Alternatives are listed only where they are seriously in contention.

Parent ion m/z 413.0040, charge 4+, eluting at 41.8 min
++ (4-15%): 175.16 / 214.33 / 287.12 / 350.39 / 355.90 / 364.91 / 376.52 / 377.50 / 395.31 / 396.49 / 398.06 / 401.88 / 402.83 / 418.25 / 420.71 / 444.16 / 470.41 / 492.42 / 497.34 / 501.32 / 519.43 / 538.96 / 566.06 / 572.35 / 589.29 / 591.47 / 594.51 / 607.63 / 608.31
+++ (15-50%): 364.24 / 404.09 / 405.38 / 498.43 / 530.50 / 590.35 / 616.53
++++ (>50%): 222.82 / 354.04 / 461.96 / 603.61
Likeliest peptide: [+304.2071]-ITAHLVHELRR - almost certain
Modified residues: a TMTpro tag on the N-terminus
Formula: C67[13C]7H126N22[15N]2O18
Calculated monoisotopic mass: 1647.9857 Da
Error: +0.7 ppm
Matched intensity: 81%
Bond coverage: 9 of 10
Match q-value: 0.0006
From protein: 3-ketoacyl-CoA thiolase, mitochondrial (Acaa2, Q8BWT1)
Residues: 361-371
What each peak is:
  175.16 y1
  222.82 y3^2
  354.04 y8^3
  355.90 y5^2
  364.24 b4^2
  405.38 y6^2
  418.25 b1
  420.71 b5^2
  444.16 y3
  461.96 y7^2
  470.41 b6^2
  492.42 b10^3
  501.32 b2-H2O
  519.43 b2
  530.50 y8^2
  538.96 b7^2
  566.06 y9^2
  572.35 b3-H2O
  590.35 b3
  591.47 b3+i
  603.61 b8^2
  616.53 y10^2

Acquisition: Organism(s): Mus musculus. enzyme=trypsin. The peptide ions were fragmented by CID; the mass spectrometer was Orbitrap Eclipse. Fragments were measured at unit resolution, so match them within 0.5 m/z.